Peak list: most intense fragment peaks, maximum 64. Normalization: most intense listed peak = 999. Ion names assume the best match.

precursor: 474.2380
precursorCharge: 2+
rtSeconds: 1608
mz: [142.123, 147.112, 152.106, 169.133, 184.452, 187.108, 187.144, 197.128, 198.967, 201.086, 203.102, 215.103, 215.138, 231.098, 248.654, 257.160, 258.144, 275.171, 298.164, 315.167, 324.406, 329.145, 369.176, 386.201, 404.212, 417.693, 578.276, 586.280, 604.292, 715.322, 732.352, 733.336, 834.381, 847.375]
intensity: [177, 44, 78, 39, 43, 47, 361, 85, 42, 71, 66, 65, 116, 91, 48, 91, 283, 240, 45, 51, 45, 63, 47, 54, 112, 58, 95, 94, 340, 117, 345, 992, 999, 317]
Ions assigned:
* 834.381 = y7
* 733.336 = y6
* 187.144 = a2
* 604.292 = y5
* 258.144 = y2-NH3
* 275.171 = y2
* 715.322 = y6-H2O
* 215.138 = b2
* 404.212 = y3
* 586.280 = y5-H2O
* 231.098 = internal-TE
* 257.160 = y2-H2O
* 197.128 = b2-H2O
* 201.086 = internal-EA
* 203.102 = internal-TE-CO
* 329.145 = internal-AEQ
* 417.693 = y7++
* 386.201 = y3-H2O
* 147.112 = y1
Plausible peptides:
1. LTEEAEQK (confidence 0.99)
Modified residues: none; Elemental formula: C39H66N10O17; Share of listed intensity explained: 74%; Neutral mass: 946.461 Da

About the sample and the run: The specimen is from Arabidopsis thaliana. Proteins were digested with trypsin.